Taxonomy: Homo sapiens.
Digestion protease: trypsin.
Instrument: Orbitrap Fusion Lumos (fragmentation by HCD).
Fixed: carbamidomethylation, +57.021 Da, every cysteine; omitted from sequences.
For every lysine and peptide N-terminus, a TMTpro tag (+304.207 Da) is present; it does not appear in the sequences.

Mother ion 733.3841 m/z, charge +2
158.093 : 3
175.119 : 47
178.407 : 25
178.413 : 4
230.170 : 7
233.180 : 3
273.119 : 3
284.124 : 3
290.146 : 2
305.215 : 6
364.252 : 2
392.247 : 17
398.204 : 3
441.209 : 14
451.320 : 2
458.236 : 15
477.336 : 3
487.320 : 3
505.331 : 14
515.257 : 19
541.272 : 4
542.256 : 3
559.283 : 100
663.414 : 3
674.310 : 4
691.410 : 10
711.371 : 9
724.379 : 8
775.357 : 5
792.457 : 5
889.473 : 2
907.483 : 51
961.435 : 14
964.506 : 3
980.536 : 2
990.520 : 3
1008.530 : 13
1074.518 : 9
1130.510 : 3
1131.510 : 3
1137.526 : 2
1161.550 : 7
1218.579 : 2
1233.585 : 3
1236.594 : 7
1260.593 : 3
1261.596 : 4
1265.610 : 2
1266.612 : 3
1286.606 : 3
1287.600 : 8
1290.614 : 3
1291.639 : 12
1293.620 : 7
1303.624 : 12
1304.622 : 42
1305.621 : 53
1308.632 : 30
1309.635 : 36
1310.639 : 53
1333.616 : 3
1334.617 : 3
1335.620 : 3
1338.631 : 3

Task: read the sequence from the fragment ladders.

The neutral mass of the precursor (m/z 733.3841, 2+) is 1464.754 Da.

y series read C-terminus first; origin at water plus a proton (19.018):
y1 175.119: +156.101 = R
y2 290.146: +115.027 = D
y4 458.236: +168.090 = a mass that would fit A + P
y5 559.283: +101.047 = T
y6 674.310: +115.027 = D
y7 775.357: +101.047 = T
y8 961.435: +186.078 = W
y9 1074.518: +113.083 = L/I
Delta mass, final y ion to intact peptide (MH+): 391.24 = S with the terminal +304.21

b ladder, read from the N-terminal end, beginning with a proton (1.007):
b1 392.247: +391.240 = S with the terminal +304.21
b2 505.331: +113.084 = L/I
b3 691.410: +186.079 = W
b4 792.457: +101.047 = T
b5 907.483: +115.026 = D
b6 1008.530: +101.047 = T
b 1291.639: +283.109 = an unread stretch
MH+ less water exceeds the last b ion by 156.11, corresponding to R

Putting the steps together: SLWTDT<gap 168.090>DR. This is not a full sequence. Mass does not tell L from I, so L stands for either.

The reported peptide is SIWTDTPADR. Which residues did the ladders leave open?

- PA: calculated 168.090, observed 168.090
Peptide mass: 1464.753 Da (calculated).

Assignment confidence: 99%
Fragment assignments: 175.12 y1 +R; 290.15 y2 +D; 458.24 y4 +PA; 559.28 y5 +T; 674.31 y6 +D; 775.36 y7 +T; 961.44 y8 +W; 1074.52 y9 +I; 392.25 b1 +S; 505.33 b2 +I; 691.41 b3 +W; 792.46 b4 +T; 907.48 b5 +D; 1008.53 b6 +T; 1291.64 b9 +PAD; 158.09 y1-NH3; 273.12 y2-NH3; 441.21 y4-NH3; 541.27 y5-H2O; 542.26 y5-NH3; 487.32 b2-H2O; 889.47 b5-H2O; 990.52 b6-H2O; 364.25 a1; 477.34 a2; 663.41 a3; 980.54 a6; 724.38 prec-H2O++; 284.12 internal-PAD; 305.22 intact tag